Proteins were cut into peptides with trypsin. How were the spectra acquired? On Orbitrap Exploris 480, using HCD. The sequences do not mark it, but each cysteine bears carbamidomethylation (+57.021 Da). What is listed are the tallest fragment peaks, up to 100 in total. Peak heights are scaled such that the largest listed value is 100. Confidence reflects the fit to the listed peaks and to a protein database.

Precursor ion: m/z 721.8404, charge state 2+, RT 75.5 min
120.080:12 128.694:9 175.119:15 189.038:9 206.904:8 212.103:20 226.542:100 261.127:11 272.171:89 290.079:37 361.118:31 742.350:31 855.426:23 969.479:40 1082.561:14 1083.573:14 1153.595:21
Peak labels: y1 +R 175.119, y6 742.350, y7 +I 855.426, y8 +N 969.479, y9 +L 1082.561, y10 +A 1153.595, b2 +CE 290.079, b3 +A 361.118, imm. F 120.080, y9 isotope 1083.573
Suggested sequence: CEALNISGEFFR (prob. 99%)
Monoisotopic mass: 1441.6660 Da | Bonds covered: 6 of 11 | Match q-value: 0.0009